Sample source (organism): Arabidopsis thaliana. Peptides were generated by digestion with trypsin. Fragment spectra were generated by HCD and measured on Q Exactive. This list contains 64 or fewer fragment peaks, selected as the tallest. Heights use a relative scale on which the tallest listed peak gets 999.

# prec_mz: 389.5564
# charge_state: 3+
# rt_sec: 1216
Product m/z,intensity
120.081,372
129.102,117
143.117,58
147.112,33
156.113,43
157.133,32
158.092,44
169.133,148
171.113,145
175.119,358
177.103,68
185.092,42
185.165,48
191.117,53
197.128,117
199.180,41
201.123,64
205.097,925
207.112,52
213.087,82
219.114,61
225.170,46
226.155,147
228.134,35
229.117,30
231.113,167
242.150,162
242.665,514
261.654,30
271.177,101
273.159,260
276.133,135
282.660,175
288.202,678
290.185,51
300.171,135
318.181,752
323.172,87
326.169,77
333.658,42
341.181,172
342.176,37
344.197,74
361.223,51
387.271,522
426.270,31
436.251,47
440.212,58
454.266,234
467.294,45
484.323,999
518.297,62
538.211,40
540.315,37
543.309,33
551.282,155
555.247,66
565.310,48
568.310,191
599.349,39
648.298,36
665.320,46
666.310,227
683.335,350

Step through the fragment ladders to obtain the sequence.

The precursor m/z of 389.5564 at charge 3+ translates to a neutral mass of 1165.647 Da.

y series read C-terminus first; origin at water plus a proton (19.018):
y1 175.119: +156.101 = R
y2 288.202: +113.083 = L/I
y3 387.271: +99.069 = V
y4 484.323: +97.052 = P
y5 599.349: +115.026 = D
From: last y ion; to: whole peptide (MH+); difference: 567.31 = a gap that this step does not resolve

Start at 1.007 (a proton) and follow the b series from the N-terminus:
b2 226.155: +225.148 = perhaps K + P (order unknown)
b3 341.181: +115.026 = D
b4 454.266: +113.085 = L/I
b5 568.310: +114.044 = N
b6 683.335: +115.025 = D

Partial sequence: [225.148 Da]DLNDPVLR. L = Leu or Ile.

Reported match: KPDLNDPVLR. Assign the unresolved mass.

225.148: KP, 225.148 by calculation
The peptide's calculated mass is 1165.646 Da.

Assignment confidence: high, 99%
Fragment annotation:
m/z 175.119: y1
m/z 288.202: y2
m/z 387.271: y3
m/z 484.323: y4
m/z 242.665: y4^2
m/z 599.349: y5
m/z 226.155: b2
m/z 341.181: b3
m/z 454.266: b4
m/z 568.310: b5
m/z 683.335: b6
m/z 158.092: y1-NH3
m/z 271.177: y2-NH3
m/z 467.294: y4-NH3
m/z 323.172: b3-H2O
m/z 436.251: b4-H2O
m/z 551.282: b5-NH3
m/z 665.320: b6-H2O
m/z 666.310: b6-NH3
m/z 333.658: b6-NH3^2
m/z 426.270: a4
m/z 540.315: a5
m/z 169.133: int(PV-CO)
m/z 185.092: int(PD-CO)
m/z 197.128: int(PV)
m/z 201.123: int(DL-CO)
m/z 213.087: int(PD)
m/z 228.134: int(LN)
m/z 229.117: int(DL)
m/z 326.169: int(PDL)
m/z 440.212: int(PDLN)